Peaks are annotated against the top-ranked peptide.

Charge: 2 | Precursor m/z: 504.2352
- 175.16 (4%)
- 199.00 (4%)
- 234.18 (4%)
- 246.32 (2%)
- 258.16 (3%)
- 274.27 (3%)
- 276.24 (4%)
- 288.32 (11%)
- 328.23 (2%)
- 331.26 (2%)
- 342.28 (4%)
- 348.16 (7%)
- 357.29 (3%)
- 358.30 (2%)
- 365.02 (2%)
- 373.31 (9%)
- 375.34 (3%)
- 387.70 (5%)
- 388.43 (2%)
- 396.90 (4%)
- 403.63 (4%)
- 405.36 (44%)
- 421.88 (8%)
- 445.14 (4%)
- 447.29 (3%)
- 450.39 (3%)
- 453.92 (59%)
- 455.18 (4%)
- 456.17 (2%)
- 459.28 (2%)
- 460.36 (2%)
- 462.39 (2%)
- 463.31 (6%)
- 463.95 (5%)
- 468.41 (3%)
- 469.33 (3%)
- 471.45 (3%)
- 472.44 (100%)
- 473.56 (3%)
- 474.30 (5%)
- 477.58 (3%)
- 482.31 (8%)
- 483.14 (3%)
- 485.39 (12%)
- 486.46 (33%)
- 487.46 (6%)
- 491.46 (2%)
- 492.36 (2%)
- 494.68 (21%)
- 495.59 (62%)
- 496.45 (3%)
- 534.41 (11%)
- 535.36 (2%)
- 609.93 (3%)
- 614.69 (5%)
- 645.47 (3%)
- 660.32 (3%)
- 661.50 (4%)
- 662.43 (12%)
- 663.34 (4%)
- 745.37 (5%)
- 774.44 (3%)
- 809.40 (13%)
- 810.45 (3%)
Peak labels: 495.59 is p-H2O^2 | 453.92 is y7^2 | 405.36 is y6^2 | 809.40 is y6 | 662.43 is y5 | 534.41 is y4 | 348.16 is y3 | 474.30 is b4 | 234.18 is y2 | 663.34 is y5 isotope | 774.44 is b6 | 660.32 is b5 | 810.45 is y6 isotope | 331.26 is y3-NH3 | 535.36 is y4 isotope | 328.23 is b3-H2O
Best match: TPM(ox)QWNSK, probability 0.99
Modified residues: oxidation on M3 | Molecular formula: C43H66N12O14S | Theoretical neutral mass: 1006.4542 Da | Precursor mass error: +1.6 ppm | Bonds covered: 6 of 7 | Observed mass: 1006.456 Da | Stretches of unproven order: S7-K8

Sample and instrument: Biological source: Magallana gigas. Sample conditions: material: gill mitochondria. Proteolysis: trypsin. The technique used to fragment the peptides was CID. Fragments were measured at unit resolution, so match them within 0.5 m/z.